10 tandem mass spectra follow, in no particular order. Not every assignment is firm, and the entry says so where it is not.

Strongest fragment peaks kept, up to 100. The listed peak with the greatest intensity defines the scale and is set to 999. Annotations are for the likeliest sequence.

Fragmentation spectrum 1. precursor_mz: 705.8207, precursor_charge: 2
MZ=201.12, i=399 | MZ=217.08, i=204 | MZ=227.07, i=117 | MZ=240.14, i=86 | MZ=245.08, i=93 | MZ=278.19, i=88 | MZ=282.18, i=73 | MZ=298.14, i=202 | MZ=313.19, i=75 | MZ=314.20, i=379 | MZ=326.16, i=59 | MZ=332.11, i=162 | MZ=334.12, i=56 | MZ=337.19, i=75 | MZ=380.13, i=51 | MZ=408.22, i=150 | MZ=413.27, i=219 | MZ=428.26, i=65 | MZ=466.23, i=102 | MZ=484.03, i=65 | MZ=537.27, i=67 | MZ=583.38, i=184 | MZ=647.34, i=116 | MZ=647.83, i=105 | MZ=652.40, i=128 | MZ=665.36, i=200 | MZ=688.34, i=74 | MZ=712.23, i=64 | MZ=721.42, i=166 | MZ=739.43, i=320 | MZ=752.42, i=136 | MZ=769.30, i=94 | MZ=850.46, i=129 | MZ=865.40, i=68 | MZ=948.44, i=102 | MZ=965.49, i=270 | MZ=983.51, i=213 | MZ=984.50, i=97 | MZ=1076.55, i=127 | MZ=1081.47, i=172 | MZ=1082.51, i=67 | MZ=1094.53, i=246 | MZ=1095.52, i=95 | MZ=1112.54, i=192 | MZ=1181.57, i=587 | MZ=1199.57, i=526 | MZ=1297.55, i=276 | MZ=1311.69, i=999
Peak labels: 201.12 -> b2, 314.20 -> y2, 332.11 -> int(SED), 413.27 -> y3, 583.38 -> y5, 652.40 -> y6-H3PO4, 739.43 -> y7-H3PO4, 948.44 -> y8-H2O, 983.51 -> y9-H3PO4, 984.50 -> y9-H3PO4 isotope, 1081.47 -> y9, 1112.54 -> y10-H3PO4, 1199.57 -> y11-H3PO4, 1297.55 -> y11
Plausible peptides:
* ISEDESS(+79.97)GLVYK(+4.03) | fair, 70%
* ISEDES(+79.97)SGLVYK(+4.03) | speculative, 25%

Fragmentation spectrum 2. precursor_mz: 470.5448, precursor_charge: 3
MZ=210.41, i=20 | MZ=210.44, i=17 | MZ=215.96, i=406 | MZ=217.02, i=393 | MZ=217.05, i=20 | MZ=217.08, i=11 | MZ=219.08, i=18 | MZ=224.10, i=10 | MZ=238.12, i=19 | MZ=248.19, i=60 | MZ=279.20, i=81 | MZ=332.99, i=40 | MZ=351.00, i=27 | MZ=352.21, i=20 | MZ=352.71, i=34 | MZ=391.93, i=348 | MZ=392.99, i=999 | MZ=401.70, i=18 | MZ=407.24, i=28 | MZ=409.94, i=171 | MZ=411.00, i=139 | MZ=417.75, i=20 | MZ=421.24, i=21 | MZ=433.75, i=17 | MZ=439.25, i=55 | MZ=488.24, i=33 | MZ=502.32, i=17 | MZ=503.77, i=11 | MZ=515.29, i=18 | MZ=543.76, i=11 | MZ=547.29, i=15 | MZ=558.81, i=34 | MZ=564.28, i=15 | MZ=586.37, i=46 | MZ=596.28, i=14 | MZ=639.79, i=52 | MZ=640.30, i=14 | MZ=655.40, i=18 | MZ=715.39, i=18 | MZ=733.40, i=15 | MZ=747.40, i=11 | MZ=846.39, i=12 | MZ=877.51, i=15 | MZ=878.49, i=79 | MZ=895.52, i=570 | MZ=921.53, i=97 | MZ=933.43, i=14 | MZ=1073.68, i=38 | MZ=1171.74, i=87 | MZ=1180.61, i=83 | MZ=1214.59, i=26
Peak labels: 219.08 -> b2, 248.19 -> y2, 439.25 -> y8-H3PO4 2+, 488.24 -> y8 2+, 503.77 -> y9-H3PO4 2+, 543.76 -> y9-H2O 2+, 547.29 -> y10-H3PO4 2+, 564.28 -> y10-CH4SO 2+, 596.28 -> y10 2+, 639.79 -> y11 2+, 640.30 -> y11 2+ isotope, 877.51 -> y8-H3PO4, 1180.61 -> y11-H3PO4, 1214.59 -> y11-CH4SO
Plausible peptides:
* MSSEGPPR(+6.02)M(+15.99)S(+79.97)PK(+4.03) | fair, 70%

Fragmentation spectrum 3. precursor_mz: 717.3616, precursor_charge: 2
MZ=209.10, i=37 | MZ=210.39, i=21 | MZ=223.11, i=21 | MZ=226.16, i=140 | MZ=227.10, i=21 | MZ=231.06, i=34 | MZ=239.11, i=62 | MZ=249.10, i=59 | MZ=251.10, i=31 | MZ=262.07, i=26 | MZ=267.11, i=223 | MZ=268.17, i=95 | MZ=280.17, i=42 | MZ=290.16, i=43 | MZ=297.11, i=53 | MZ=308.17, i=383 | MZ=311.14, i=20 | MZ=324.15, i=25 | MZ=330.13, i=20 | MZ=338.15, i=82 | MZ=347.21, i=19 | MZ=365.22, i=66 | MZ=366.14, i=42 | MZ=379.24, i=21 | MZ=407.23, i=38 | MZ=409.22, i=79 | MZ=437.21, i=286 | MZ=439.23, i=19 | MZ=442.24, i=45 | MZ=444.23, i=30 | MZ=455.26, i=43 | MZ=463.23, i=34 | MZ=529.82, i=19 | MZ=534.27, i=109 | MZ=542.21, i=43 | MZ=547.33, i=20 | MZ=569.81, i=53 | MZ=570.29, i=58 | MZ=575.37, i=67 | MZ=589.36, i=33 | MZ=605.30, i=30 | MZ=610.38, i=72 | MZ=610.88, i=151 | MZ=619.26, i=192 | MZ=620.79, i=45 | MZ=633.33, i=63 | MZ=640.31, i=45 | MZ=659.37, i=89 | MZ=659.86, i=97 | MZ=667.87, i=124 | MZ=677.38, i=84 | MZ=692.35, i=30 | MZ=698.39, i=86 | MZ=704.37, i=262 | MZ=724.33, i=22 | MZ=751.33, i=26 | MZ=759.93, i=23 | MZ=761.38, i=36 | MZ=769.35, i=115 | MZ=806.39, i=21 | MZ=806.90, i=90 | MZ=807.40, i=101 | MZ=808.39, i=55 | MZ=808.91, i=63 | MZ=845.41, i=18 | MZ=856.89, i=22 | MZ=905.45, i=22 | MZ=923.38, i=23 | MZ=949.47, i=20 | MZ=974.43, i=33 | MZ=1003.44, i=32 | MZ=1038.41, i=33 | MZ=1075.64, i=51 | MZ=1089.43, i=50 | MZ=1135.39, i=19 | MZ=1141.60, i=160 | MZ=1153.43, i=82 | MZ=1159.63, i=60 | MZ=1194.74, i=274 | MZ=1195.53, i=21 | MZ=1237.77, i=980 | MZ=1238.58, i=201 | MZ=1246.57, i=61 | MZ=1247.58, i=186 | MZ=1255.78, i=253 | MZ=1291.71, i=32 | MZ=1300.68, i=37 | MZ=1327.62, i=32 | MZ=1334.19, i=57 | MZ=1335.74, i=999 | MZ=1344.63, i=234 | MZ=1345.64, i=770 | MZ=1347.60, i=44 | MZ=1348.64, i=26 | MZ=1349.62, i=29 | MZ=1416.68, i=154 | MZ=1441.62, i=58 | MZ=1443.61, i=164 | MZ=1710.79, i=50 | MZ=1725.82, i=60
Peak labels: 268.17 -> y2, 330.13 -> b2, 347.21 -> y3-H2O, 365.22 -> y3, 444.23 -> y7-NH3 2+, 575.37 -> y5, 692.35 -> b5, 724.33 -> y6-H2O, 761.38 -> b6-H3PO4
Plausible peptides:
* R(+6.02)S(+79.97)LSR(+6.02)S(+79.97)PLPSR(+6.02) | tentative, 60%
* R(+6.02)SLS(+79.97)R(+6.02)S(+79.97)PLPSR(+6.02) | speculative, 20%

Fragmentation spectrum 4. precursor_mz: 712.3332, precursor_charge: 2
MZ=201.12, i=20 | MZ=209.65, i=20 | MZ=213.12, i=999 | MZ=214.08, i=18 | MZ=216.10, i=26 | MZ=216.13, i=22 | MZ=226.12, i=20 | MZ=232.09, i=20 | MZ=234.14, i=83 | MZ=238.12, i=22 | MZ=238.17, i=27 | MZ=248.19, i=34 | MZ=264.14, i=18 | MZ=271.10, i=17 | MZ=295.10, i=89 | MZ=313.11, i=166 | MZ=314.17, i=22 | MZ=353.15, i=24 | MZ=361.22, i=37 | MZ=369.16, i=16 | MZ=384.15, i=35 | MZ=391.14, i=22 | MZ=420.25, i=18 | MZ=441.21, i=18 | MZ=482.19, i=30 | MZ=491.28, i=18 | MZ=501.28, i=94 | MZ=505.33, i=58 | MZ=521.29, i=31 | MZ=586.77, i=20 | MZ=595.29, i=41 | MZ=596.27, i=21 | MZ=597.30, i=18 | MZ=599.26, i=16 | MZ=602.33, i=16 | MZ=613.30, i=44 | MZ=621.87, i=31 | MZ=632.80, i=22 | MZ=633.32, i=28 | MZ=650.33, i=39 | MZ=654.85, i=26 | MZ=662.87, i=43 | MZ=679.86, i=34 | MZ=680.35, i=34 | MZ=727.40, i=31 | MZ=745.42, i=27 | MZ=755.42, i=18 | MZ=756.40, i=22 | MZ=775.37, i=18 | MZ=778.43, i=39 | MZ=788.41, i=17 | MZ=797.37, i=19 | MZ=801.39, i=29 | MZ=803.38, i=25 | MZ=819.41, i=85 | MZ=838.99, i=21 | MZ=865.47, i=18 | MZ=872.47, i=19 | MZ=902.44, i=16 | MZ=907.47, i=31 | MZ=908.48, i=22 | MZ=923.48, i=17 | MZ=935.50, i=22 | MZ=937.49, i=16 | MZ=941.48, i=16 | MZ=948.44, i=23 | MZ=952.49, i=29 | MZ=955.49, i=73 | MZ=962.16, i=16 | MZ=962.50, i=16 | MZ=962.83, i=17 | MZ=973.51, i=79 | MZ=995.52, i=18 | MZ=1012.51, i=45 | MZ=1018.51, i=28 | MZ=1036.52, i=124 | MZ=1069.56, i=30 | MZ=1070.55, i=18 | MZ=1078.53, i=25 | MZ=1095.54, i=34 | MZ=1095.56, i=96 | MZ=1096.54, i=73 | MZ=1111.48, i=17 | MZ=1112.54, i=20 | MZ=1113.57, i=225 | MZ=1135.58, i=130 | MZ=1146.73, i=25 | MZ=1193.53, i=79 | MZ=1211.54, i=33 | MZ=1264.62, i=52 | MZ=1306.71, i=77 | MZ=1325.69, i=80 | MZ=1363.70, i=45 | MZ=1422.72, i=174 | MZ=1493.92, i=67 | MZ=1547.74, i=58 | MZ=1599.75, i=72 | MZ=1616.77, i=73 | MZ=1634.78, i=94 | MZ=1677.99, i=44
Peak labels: 213.12 -> y2, 238.12 -> b3-H3PO4, 314.17 -> y3, 361.22 -> int(PMK(+4.03)), 369.16 -> b4-H3PO4, 441.21 -> int(PNTQ), 501.28 -> b5-H3PO4, 597.30 -> y6-NH3, 599.26 -> b5, 613.30 -> int(PNTQAT), 941.48 -> b9-H3PO4, 1012.51 -> b10-H3PO4, 1070.55 -> y10-H2O, 1113.57 -> b11-H3PO4, 1193.53 -> b11-H2O, 1211.54 -> b11
Plausible peptides:
* GT(+79.97)PMK(+4.03)PNTQATPP | good, 95%
Formula: C57H91[2H]4N16O22PS
Monoisotopic mass: 1422.6516 Da
Intensity explained: 33%
Cleavages seen: 3 of 12

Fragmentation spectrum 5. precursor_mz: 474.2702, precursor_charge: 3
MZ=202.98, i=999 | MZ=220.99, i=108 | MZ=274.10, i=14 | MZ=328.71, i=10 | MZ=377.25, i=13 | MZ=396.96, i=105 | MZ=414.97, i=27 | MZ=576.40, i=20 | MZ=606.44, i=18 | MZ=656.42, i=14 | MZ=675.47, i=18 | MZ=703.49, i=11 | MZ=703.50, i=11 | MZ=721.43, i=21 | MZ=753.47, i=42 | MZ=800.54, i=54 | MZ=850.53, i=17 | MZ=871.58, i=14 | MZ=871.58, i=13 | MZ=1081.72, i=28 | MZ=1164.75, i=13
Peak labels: 606.44 -> y5, 703.49 -> y6, 800.54 -> y7, 871.58 -> y8, 1081.72 -> y10, 1164.75 -> y11-H3PO4
Plausible peptides:
* GTT(+79.97)PLAPPPK(+4.03)PVR(+6.02) | fair, 75%
* GT(+79.97)TPLAPPPK(+4.03)PVR(+6.02) | speculative, 15%

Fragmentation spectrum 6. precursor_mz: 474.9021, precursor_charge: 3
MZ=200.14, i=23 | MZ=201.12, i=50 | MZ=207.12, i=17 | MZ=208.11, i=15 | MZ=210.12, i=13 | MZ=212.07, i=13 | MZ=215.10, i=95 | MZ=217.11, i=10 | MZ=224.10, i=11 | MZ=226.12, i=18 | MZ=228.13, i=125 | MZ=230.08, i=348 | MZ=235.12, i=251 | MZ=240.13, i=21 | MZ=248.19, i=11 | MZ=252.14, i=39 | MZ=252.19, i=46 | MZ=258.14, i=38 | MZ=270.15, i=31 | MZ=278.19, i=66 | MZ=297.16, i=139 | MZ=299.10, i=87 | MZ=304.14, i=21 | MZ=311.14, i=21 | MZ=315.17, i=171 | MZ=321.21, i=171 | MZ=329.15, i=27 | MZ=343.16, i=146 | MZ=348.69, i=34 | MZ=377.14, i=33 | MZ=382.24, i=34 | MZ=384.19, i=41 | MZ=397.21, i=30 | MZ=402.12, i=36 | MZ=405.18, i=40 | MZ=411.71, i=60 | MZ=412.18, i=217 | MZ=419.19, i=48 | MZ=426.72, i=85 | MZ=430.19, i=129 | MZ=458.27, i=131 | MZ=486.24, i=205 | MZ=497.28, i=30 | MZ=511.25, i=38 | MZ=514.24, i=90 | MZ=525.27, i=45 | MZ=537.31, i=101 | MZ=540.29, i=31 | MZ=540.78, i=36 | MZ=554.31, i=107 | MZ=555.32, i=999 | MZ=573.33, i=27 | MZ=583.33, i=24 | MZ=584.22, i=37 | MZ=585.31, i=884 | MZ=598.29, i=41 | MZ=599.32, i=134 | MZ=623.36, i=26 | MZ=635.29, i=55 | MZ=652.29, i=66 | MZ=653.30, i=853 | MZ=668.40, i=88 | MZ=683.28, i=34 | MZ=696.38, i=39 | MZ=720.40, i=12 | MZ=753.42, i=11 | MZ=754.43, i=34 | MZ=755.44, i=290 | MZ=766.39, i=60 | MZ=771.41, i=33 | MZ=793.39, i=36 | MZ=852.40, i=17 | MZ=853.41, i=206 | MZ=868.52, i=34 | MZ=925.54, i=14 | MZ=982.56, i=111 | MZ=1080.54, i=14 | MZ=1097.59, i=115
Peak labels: 200.14 -> a3, 201.12 -> int(LS), 207.12 -> int(PH-CO), 210.12 -> b3-H2O, 215.10 -> int(VD), 228.13 -> b3, 230.08 -> int(DGG), 235.12 -> int(PH), 240.13 -> int(GLS-H2O), 252.19 -> y2, 258.14 -> int(GLS), 315.17 -> a4, 321.21 -> y3-H3PO4, 329.15 -> int(VDGG), 343.16 -> b4, 402.12 -> int(PHS(+79.97)), 419.19 -> y3, 458.27 -> y4-H3PO4, 555.32 -> y5-H3PO4, 598.29 -> y11 2+, 635.29 -> y5-H2O, 653.30 -> y5, 668.40 -> y6-H3PO4, 755.44 -> y7-H3PO4, 766.39 -> y6, 853.41 -> y7, 868.52 -> y8-H3PO4, 925.54 -> y9-H3PO4, 982.56 -> y10-H3PO4, 1080.54 -> y10, 1097.59 -> y11-H3PO4
Plausible peptides:
* GAVDGGLSIPHS(+79.97)TK(+4.03) | good, 85%
* GAVDGGLSIPHST(+79.97)K(+4.03) | speculative, 15%
Formula: C57H92[2H]4N17O23P
Monoisotopic mass: 1421.6854 Da
Intensity explained: 59%
Cleavages seen: 7 of 13

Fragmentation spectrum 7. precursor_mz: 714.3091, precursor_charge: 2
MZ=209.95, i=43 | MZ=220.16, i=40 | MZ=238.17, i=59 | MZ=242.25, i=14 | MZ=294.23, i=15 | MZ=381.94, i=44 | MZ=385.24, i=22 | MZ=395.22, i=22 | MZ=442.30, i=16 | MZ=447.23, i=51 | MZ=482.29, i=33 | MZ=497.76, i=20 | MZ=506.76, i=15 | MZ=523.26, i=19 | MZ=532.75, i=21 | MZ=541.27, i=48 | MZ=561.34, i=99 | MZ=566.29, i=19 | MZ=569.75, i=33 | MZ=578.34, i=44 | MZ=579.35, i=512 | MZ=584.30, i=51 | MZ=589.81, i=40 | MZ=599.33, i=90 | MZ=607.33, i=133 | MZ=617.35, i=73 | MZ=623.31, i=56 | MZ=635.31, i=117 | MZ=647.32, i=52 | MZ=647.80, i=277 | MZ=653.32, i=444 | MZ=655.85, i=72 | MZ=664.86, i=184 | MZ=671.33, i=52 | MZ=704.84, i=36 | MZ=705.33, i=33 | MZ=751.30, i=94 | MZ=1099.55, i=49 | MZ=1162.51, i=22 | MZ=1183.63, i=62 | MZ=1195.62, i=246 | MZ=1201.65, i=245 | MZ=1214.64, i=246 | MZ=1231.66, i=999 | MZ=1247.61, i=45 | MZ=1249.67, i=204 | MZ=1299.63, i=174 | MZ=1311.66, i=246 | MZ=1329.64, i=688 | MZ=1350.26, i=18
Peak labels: 220.16 -> y2-H2O, 238.17 -> y2, 385.24 -> y3, 447.23 -> b4-H3PO4, 482.29 -> y4, 523.26 -> y8 2+, 561.34 -> y5-H2O, 579.35 -> y5, 584.30 -> b5-H3PO4, 751.30 -> b6-H3PO4
Plausible peptides:
* S(+79.97)SQR(+6.02)HS(+79.97)PPFSK(+4.03) | tentative, 55%
* SS(+79.97)QR(+6.02)HS(+79.97)PPFSK(+4.03) | tentative, 40%

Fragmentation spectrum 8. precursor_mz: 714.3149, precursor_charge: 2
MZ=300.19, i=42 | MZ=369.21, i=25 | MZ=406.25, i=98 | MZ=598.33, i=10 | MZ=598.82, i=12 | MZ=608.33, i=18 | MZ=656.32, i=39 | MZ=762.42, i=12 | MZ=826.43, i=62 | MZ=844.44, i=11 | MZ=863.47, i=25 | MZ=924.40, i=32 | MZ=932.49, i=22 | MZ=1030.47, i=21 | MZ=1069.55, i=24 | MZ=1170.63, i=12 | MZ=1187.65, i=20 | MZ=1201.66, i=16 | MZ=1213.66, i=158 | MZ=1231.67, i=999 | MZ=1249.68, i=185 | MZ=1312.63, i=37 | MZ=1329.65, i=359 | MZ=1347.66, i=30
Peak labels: 300.19 -> b2, 369.21 -> b3-H3PO4, 406.25 -> y3, 762.42 -> y7-H3PO4, 863.47 -> y8-H3PO4, 924.40 -> b8-H3PO4, 1030.47 -> y9-H3PO4
Plausible peptides:
* R(+6.02)HS(+79.97)TSSLS(+79.97)PQR(+6.02) | fair, 70%
* R(+6.02)HS(+79.97)TSS(+79.97)LSPQR(+6.02) | speculative, 10%

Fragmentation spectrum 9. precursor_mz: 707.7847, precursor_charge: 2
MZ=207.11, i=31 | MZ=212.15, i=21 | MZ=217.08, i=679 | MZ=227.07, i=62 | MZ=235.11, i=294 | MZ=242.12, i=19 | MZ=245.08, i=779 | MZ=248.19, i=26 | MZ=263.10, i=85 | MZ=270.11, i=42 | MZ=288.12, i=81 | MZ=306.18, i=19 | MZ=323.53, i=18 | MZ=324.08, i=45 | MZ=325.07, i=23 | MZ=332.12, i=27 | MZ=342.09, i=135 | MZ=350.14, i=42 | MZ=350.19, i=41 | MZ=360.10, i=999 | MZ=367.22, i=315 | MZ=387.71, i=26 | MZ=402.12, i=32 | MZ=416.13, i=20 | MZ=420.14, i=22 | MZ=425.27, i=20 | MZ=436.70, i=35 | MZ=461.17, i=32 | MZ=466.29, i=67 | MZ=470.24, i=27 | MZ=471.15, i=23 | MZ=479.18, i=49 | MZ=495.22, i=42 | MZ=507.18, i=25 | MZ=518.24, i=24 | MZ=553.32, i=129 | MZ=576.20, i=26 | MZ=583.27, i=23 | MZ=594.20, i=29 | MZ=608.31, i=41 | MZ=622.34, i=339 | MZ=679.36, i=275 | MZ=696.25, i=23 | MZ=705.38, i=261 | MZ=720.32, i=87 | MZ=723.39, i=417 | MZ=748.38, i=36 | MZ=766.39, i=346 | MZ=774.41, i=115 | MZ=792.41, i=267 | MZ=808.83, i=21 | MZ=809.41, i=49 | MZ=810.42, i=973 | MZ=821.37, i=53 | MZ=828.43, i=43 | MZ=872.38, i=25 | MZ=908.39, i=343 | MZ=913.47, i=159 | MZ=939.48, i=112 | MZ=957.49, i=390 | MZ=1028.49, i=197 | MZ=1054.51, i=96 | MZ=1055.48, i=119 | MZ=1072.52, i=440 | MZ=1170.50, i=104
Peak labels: 207.11 -> int(FS-CO), 217.08 -> a2, 227.07 -> b2-H2O, 235.11 -> int(FS), 245.08 -> b2, 263.10 -> int(DF), 332.12 -> int(DFS-H2O), 342.09 -> b3-H2O, 350.14 -> int(DFS), 350.19 -> y2-NH3, 360.10 -> b3, 367.22 -> y2, 466.29 -> y3, 479.18 -> a4, 507.18 -> b4, 553.32 -> y4, 576.20 -> b5-H2O, 594.20 -> b5, 622.34 -> y5-H3PO4, 720.32 -> y5, 723.39 -> y6-H3PO4, 810.42 -> y7-H3PO4, 821.37 -> y6, 908.39 -> y7, 957.49 -> y8-H3PO4, 1055.48 -> y8, 1072.52 -> y9-H3PO4, 1170.50 -> y9
Plausible peptides:
* DEDFSTS(+79.97)SVWR(+6.02) | good, 95%
Formula: C51[13C]6H82N15O25P
Monoisotopic mass: 1413.5545 Da
Intensity explained: 72%
Cleavages seen: 8 of 10

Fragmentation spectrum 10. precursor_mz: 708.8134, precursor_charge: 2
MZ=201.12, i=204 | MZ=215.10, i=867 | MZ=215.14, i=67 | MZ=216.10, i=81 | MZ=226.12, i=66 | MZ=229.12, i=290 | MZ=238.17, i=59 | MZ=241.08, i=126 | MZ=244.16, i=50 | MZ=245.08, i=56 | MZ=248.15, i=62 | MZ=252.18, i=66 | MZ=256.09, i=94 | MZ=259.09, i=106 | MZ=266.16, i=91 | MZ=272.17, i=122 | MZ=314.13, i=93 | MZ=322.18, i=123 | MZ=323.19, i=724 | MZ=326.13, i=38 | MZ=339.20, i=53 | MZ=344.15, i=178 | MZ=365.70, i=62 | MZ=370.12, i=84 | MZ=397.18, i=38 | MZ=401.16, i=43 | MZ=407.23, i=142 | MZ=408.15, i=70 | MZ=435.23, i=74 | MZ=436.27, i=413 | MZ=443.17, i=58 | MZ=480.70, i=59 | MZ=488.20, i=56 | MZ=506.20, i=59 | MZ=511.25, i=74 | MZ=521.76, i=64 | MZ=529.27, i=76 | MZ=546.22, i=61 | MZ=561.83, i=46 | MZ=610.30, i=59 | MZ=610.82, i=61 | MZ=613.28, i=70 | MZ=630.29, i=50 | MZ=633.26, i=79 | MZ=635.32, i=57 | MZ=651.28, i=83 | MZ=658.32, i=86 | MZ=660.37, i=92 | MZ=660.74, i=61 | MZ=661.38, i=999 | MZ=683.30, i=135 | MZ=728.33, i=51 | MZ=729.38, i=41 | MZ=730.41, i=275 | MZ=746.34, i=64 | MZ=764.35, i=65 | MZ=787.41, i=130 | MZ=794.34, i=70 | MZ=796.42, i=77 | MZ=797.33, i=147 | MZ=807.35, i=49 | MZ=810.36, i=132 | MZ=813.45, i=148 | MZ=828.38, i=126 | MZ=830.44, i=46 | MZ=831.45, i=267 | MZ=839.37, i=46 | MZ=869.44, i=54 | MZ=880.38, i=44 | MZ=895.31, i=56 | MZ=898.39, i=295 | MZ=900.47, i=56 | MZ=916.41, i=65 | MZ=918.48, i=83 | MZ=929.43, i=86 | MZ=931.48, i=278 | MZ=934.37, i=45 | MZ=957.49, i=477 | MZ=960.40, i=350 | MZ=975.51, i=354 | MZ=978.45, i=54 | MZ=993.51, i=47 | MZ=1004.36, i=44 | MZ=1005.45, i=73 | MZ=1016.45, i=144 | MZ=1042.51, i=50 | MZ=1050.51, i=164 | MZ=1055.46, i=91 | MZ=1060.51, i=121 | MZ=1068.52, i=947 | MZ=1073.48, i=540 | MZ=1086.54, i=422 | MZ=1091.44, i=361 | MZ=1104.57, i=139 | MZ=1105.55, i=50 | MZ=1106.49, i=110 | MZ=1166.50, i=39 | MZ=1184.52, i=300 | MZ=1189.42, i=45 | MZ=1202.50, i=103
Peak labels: 201.12 -> int(VE-CO), 215.10 -> b2, 216.10 -> b2 isotope, 226.12 -> int(PQ), 229.12 -> int(VE), 248.15 -> y2-H2O, 266.16 -> y2, 323.19 -> y3, 326.13 -> b3-H2O, 339.20 -> int(PQI), 344.15 -> b3, 365.70 -> y7-H3PO4 2+, 401.16 -> b4, 436.27 -> y4, 488.20 -> b5, 506.20 -> int(S(+79.97)PQI), 511.25 -> int(PQIGD), 661.38 -> y6, 730.41 -> y7-H3PO4, 810.36 -> y7-H2O, 828.38 -> y7, 831.45 -> y8-H3PO4, 918.48 -> y9-H3PO4, 929.43 -> y8, 975.51 -> y10-H3PO4, 1016.45 -> y9, 1055.46 -> y10-H2O, 1073.48 -> y10, 1104.57 -> y11-H3PO4, 1105.55 -> y11-H3PO4 isotope, 1184.52 -> y11-H2O, 1202.50 -> y11
Plausible peptides:
* DVEGSTS(+79.97)PQIGDK(+4.03) | firm, 99%
Formula: C54H86[2H]4N15O27P
Monoisotopic mass: 1415.6119 Da
Intensity explained: 48%
Cleavages seen: 9 of 12

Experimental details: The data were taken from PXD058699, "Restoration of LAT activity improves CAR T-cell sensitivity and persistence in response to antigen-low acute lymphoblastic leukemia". Sample source (organism): Homo sapiens. The digestion used trypsin. The peptides were measured on Q Exactive HF-X. Fragment m/z values are singly charged equivalents where a charge could be assigned, and as recorded otherwise.